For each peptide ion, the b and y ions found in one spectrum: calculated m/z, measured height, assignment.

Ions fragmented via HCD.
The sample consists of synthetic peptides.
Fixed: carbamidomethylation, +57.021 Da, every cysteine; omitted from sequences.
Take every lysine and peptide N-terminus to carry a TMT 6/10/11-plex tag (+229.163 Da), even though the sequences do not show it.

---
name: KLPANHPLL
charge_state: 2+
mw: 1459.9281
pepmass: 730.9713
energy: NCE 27
mz_array: [245.186,342.239,479.298,491.826,560.356,587.428,608.882,665.424,700.512,761.430,868.602,982.645,1119.704]
intensity_array: [2.00,26.00,4.00,6.00,100.00,5.00,13.00,49.00,8.00,6.00,2.00,10.00,23.00]
annotation: ["y2","y3","y4","b5++","b6++","b1","b7++","b8++","b2","y7","b4","b5","b6"]

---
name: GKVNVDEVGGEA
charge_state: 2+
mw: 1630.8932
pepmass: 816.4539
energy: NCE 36
mz_array: [333.140,432.209,536.332,600.853,644.450,650.387,678.898,707.409,743.518,771.930,857.561,956.629,1071.656,1200.699,1299.767,1356.789]
intensity_array: [1.00,1.00,100.00,93.99,4.00,26.00,21.00,18.01,3.00,15.00,5.00,2.00,7.00,7.00,1.00,1.00]
annotation: ["y4","y5","b6++","b7++","b2","b8++","b9++","b10++","b3","b11++","b4","b5","b6","b7","b8","b9"]

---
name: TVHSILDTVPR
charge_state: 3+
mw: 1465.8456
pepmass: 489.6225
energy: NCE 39
mz_array: [175.119,272.172,284.176,327.692,331.218,371.240,384.234,430.286,440.776,472.288,498.290,567.345,587.315,654.377,700.399,767.461,813.483,900.515]
intensity_array: [9.00,21.00,87.01,75.98,25.00,7.00,5.00,100.00,2.00,68.02,4.00,17.00,41.99,13.00,50.00,1.00,11.00,10.00]
annotation: ["y1","y2","b3++","b4++","b1","y3","b5++","b2","b6++","y4","b7++","b3","y5","b4","y6","b5","y7","y8"]

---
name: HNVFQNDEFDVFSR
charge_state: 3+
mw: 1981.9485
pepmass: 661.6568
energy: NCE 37
mz_array: [175.119,184.118,241.140,262.151,290.674,364.208,367.229,409.219,428.237,481.272,508.288,542.772,580.340,623.315,727.409,770.383,855.467,899.426,1014.453,1084.537,1128.496,1256.554]
intensity_array: [7.00,1.00,26.00,4.00,18.99,3.00,15.00,8.00,3.00,34.01,23.00,3.00,33.01,100.00,14.00,13.00,3.00,9.00,6.00,1.00,7.00,2.00]
annotation: ["y1","b1++","b2++","y2","b3++","b4++","b1","y3","b5++","b2","y4","b7++","b3","y5","b4","y6","b5","y7","y8","b7","y9","y10"]

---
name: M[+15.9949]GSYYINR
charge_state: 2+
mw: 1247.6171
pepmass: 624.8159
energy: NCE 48
mz_array: [175.119,289.162,377.206,402.246,521.259,565.309,684.322,728.373,815.405,847.386,872.426]
intensity_array: [100.00,16.00,2.00,10.00,8.00,7.00,5.00,11.00,3.00,1.00,18.01]
annotation: ["y1","y2","b1","y3","b3","y4","b4","y5","y6","b5","y7"]

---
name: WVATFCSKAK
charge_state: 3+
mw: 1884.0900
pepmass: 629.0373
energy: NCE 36
mz_array: [376.276,402.789,416.250,446.305,447.313,515.318,526.320,586.355,599.855,650.378,685.897,687.403,719.899,735.431,755.418,804.571,834.471,891.603,994.502,1081.534,1198.702,1299.750,1370.787,1469.855]
intensity_array: [30.00,9.00,68.02,11.00,27.00,49.00,16.00,31.01,20.00,35.01,75.98,20.00,18.01,100.00,12.00,6.00,10.00,14.00,6.00,3.00,15.00,11.00,15.00,3.00]
annotation: ["y1","y3++","b1","y4++","y2","b2","y5++","b3","y6++","y7++","y8++","b4","b8++","y9++","b9++","y3","b5","y4","b6","b7","y6","y7","y8","y9"]

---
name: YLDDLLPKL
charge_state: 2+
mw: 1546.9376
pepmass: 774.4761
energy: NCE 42
mz_array: [393.234,489.360,506.318,586.413,621.345,699.497,708.929,736.371,812.581,849.456,927.608,962.540,1042.635]
intensity_array: [37.99,7.00,11.00,100.00,26.00,12.00,4.00,100.00,6.00,42.99,3.00,22.00,3.00]
annotation: ["b1","y2","b2","y3","b3","y4","b8++","b4","y5","b5","y6","b6","y7"]

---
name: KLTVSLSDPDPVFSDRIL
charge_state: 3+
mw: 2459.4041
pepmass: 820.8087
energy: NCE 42
mz_array: [245.186,294.218,350.760,401.287,450.818,473.771,494.334,516.314,550.876,587.428,594.392,603.346,637.325,651.905,700.512,750.414,757.945,801.560,849.483,900.628,946.536,987.660,1061.563,1100.744,1158.615,1187.776,1302.803]
intensity_array: [2.00,14.00,17.00,100.00,29.00,1.00,54.98,3.00,10.00,18.99,9.00,9.00,2.00,36.01,9.00,23.00,11.00,11.00,8.00,6.00,99.02,8.00,3.00,1.00,14.00,1.00,5.00]
annotation: ["y2","b1++","b2++","y3","b4++","y8++","b5++","y4","b6++","b1","b7++","y5","y11++","b8++","b2","y6","b10++","b3","y7","b4","y8","b5","y9","b6","y10","b7","b8"]

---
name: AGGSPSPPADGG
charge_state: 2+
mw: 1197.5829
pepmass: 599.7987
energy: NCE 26
mz_array: [248.088,415.250,416.178,502.282,513.230,686.367,951.510,1066.537]
intensity_array: [2.00,1.00,5.00,10.00,62.99,100.00,9.00,1.00]
annotation: ["y3","b3","y5","b4","y6","b6","b9","b10"]

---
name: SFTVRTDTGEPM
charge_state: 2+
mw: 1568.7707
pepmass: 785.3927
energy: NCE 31
mz_array: [150.058,247.111,317.202,461.271,464.271,518.785,565.318,569.309,597.819,662.341,664.387,710.867,820.488,906.399,1005.467,1036.562,1106.515,1137.610,1194.632,1253.583,1323.674]
intensity_array: [2.00,68.02,7.00,2.00,4.00,58.01,5.00,6.00,7.00,100.00,4.00,14.00,1.00,2.00,1.00,3.00,3.00,1.00,2.00,4.00,13.00]
annotation: ["y1","y2","b1","b6++","b2","b7++","b3","b8++","b9++","b10++","b4","b11++","b5","y8","y9","b7","y10","b8","b9","y11","b10"]

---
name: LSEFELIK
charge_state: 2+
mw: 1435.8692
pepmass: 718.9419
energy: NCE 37
mz_array: [343.254,376.276,430.286,489.360,559.329,602.444,706.397,731.486,835.440,878.555,948.524,1007.597,1061.608,1094.630]
intensity_array: [60.99,100.00,27.00,46.00,54.00,42.99,29.00,25.00,85.99,32.01,70.02,12.00,36.01,49.00]
annotation: ["b1","y1","b2","y2","b3","y3","b4","y4","b5","y5","b6","y6","b7","y7"]

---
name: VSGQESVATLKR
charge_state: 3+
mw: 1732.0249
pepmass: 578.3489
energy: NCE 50
mz_array: [175.119,323.234,329.239,416.271,473.292,532.377,601.351,702.904,730.393,746.509,817.425,817.546,916.494,987.531,1003.646,1088.578,1132.689,1404.801]
intensity_array: [100.00,3.00,49.00,43.99,56.01,6.00,73.00,4.00,45.00,6.00,33.01,8.00,7.00,6.00,10.00,3.00,5.00,9.00]
annotation: ["y1","y3++","b1","b2","b3","y2","b4","y11++","b5","y4","b6","y5","b7","b8","y7","b9","y8","y11"]